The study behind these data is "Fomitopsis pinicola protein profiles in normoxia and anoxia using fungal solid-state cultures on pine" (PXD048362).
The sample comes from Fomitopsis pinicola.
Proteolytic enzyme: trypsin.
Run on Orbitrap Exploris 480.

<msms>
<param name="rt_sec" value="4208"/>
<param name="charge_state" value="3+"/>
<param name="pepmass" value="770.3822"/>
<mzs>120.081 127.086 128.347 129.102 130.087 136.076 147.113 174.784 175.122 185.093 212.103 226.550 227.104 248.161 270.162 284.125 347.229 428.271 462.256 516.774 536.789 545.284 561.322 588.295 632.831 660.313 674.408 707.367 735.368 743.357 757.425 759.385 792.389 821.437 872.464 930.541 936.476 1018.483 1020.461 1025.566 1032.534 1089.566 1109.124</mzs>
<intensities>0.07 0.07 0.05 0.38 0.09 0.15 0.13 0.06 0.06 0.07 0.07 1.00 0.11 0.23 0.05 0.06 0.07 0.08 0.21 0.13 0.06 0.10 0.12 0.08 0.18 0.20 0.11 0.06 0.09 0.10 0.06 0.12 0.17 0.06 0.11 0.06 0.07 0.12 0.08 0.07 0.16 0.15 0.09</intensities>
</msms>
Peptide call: KIWC[Carbamidomethyl]FGPETTGPNM[Oxidation]LVDVTK (near certain, 99%)
Mods: carbamidomethylation on C4 and oxidation on M14
Calculated monoisotopic mass: 2308.1232 Da
Explained intensity: 55%
Bond coverage: 14 of 19
Residues the ladder does not order: K1-W3, P7-E8, P12-N13
Peak assignments: 120.081 (F immonium) | 129.102 (y1-H2O) | 130.087 (y1-NH3) | 147.113 (y1) | 212.103 (int. PN) | 227.104 (int. PE) | 248.161 (y2) | 284.125 (int. GPE) | 347.229 (y3) | 428.271 (b3) | 462.256 (y4) | 516.774 (y9^2) | 545.284 (y10^2) | 561.322 (y5) | 588.295 (b4) | 674.408 (y6) | 707.367 (a5) | 735.368 (b5) | 759.385 (y14^2) | 792.389 (b6) | 821.437 (y7) | 1018.483 (b8) | 1025.566 (y10-CH4SO) | 1032.534 (y9) | 1089.566 (y10)